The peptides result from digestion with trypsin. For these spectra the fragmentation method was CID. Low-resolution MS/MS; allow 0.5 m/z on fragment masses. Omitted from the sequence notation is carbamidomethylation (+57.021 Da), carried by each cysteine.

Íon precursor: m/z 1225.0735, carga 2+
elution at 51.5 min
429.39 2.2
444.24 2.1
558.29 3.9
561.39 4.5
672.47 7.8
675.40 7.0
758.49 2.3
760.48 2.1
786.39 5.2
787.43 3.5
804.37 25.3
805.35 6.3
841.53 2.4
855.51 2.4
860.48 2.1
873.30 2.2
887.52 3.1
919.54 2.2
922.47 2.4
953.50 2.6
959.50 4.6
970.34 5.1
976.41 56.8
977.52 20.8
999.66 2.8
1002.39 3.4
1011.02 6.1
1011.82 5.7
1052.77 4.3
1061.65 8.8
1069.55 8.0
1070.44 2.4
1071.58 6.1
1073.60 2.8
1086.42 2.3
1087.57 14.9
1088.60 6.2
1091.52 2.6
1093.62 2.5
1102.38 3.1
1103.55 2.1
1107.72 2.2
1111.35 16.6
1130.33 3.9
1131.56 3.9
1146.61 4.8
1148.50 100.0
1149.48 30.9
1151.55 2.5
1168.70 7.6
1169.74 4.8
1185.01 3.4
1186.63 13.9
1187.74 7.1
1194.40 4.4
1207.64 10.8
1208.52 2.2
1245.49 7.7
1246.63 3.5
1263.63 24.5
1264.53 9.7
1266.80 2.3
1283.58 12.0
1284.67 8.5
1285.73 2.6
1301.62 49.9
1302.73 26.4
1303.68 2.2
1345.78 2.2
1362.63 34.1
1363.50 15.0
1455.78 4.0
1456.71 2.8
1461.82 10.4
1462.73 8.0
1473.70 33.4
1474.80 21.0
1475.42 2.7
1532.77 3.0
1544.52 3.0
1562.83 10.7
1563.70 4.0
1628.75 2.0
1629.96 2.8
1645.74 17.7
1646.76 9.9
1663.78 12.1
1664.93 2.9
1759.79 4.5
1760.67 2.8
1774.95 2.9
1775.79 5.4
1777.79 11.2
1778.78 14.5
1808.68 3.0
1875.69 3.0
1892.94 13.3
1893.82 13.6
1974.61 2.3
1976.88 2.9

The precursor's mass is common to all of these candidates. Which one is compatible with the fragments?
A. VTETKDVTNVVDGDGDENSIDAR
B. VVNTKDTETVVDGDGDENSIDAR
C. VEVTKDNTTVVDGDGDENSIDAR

It is C, VEVTKDNTTVVDGDGDENSIDAR.

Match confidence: almost certain, 99%
Explained peaks:
- 429.39: b4
- 561.39: y5
- 672.47: b6
- 675.40: y6
- 758.49: a7
- 804.37: y7
- 805.35: y7 M+1
- 887.52: b8
- 919.54: y8
- 959.50: y9-17
- 976.41: y9
- 977.52: y9 M+1
- 1011.02: y19^2+
- 1061.65: y20^2+
- 1069.55: b10-18
- 1070.44: b10-18 M+1
- 1087.57: b10
- 1088.60: b10 M+1
- 1091.52: y10
- 1111.35: y21^2+
- 1131.56: y11-17
- 1148.50: y11
- 1149.48: y11 M+1
- 1168.70: b11-18
- 1186.63: b11
- 1187.74: b11 M+1
- 1245.49: y12-18
- 1246.63: y12-18 M+1
- 1263.63: y12
- 1264.53: y12 M+1
- 1283.58: b12-18
- 1301.62: b12
- 1302.73: b12 M+1
- 1362.63: y13
- 1363.50: y13 M+1
- 1455.78: b14-18
- 1461.82: y14
- 1462.73: y14 M+1
- 1473.70: b14
- 1474.80: b14 M+1
- 1562.83: y15
- 1563.70: y15 M+1
- 1628.75: b16-17
- 1645.74: b16
- 1663.78: y16
- 1664.93: y16 M+1
- 1759.79: y17-18
- 1774.95: b17
- 1777.79: y17
- 1778.78: y17 M+1
- 1892.94: y18
- 1893.82: y18 M+1